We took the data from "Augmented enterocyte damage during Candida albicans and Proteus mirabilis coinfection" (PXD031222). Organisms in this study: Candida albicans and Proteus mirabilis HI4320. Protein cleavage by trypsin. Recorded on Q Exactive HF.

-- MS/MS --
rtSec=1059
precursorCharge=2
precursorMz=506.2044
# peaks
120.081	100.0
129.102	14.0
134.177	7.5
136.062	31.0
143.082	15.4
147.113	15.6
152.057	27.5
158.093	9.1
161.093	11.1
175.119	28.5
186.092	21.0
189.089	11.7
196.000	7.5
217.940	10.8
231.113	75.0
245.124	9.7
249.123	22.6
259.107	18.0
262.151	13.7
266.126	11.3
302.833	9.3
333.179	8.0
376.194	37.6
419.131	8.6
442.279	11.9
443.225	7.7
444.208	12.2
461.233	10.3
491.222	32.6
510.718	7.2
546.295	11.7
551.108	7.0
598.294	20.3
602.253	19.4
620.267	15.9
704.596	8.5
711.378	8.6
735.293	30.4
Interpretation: EFDEDNSR, probability 99%
Modifications: none; Elemental formula: C40H58N12O19; Monoisotopic mass: 1010.3941 Da; Explained intensity: 46%; Protein: Bifunctional polymyxin resistance protein ArnA (arnA, B4ETL7); Residues: 443-450; Observed mass: 1010.394 Da
Interpreted peaks:
175.119 → y1
262.151 → y2
376.194 → y3
491.222 → y4
620.267 → y5
735.293 → y6
158.093 → y1-NH3
245.124 → y2-NH3
602.253 → y5-H2O
259.107 → b2-H2O
249.123 → a2
120.081 → imm. F